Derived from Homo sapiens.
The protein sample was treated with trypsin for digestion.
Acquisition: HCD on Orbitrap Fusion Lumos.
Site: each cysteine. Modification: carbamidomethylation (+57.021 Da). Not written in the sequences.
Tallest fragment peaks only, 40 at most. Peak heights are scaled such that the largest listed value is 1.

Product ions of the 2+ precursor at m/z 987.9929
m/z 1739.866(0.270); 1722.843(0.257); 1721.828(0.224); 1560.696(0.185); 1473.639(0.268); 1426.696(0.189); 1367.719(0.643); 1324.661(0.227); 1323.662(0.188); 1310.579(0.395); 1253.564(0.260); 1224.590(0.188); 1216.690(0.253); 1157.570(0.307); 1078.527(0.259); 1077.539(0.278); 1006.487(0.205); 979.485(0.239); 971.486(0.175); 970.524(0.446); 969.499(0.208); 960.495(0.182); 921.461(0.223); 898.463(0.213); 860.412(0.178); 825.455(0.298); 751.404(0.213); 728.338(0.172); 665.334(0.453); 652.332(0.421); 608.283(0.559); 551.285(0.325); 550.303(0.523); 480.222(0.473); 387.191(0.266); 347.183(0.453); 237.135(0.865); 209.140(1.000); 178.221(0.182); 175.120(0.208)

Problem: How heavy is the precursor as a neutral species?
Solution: Mass (neutral) 1973.971 Da, computed as (m/z − 1.00728) × 2.

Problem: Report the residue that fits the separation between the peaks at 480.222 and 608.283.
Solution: Delta = 128.061; match: glutamine (Q) (residue mass 128.059).

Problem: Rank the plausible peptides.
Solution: HVQDQPLGMAFVTFQEK (confidence 99%)

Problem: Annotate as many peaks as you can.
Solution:
551.285: y_4
652.332: y_5
751.404: y_6
898.463: y_7
969.499: y_8
1157.570: y_10
1367.719: y_12
237.135: b_2
480.222: b_4
608.283: b_5
1006.487: b_9
1224.590: b_11
1323.662: b_12
387.191: y_3-NH3
1721.828: y_15-NH3
347.183: b_3-H2O
209.140: a_2
979.485: prec-NH3++
1324.661: b_12 M+1
1722.843: y_15-NH3 M+1